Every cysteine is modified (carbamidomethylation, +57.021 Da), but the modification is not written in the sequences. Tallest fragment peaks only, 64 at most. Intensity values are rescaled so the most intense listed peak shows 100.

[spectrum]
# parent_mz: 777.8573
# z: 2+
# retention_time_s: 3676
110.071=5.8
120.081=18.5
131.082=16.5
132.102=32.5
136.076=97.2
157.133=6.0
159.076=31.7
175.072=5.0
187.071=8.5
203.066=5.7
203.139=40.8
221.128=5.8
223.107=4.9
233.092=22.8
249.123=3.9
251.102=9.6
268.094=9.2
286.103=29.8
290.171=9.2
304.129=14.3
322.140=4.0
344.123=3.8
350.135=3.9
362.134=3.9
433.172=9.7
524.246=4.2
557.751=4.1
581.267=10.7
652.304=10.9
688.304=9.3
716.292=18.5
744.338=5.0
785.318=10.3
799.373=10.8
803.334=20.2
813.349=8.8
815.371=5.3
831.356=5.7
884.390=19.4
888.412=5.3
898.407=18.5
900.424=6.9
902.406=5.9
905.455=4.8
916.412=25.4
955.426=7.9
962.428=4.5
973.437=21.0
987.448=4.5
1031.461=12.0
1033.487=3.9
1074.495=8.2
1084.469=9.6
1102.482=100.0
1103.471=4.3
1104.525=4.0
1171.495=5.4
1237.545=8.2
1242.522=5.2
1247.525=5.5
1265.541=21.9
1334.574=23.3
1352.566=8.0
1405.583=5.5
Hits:
* DSTFAGHSLGEYSAL (0.99)
PTMs: none
Intensity explained: 80%
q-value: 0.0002
Species: Sordaria macrospora
Peptide ends: one end was not made by the enzyme
Residues whose order the peaks leave open: D1-S2, T3-F4, G6-H7
Ion assignments: 132.10 [y1], 203.14 [y2], 290.17 [y3], 1033.49 [y10], 1104.53 [y11], 203.07 [b2], 716.29 [b7], 803.33 [b8], 916.41 [b9], 973.44 [b10], 1102.48 [b11], 1265.54 [b12], 1352.57 [b13], 286.10 [b3-18], 433.17 [b4-18], 785.32 [b8-18], 898.41 [b9-18], 955.43 [b10-18], 1084.47 [b11-18], 1247.53 [b12-18], 1334.57 [b13-18], 1405.58 [b14-18], 175.07 [a2], 688.30 [a7], 1237.55 [a12], 131.08 [internal SA-28], 159.08 [internal SA], 187.07 [internal GE], 221.13 [internal TF-28], 223.11 [internal YS-28], 233.09 [internal YS-18], 249.12 [internal TF], 251.10 [internal YS], 304.13 [internal YSA-18], 322.14 [internal YSA], 350.14 [internal GEY], 110.07 [immonium H], 120.08 [immonium F], 136.08 [immonium Y]

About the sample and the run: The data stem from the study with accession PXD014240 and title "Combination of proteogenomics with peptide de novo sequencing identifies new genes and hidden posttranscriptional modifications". The material is from Sordaria macrospora. The sample: strain: R19027 (wild type); genotype: wild type; genome: PRJNA391581; material: mycelium; time: 7 days; medium: BMM liquid medium; method: trypsin digestion, pH 8. The protein sample was treated with trypsin for digestion.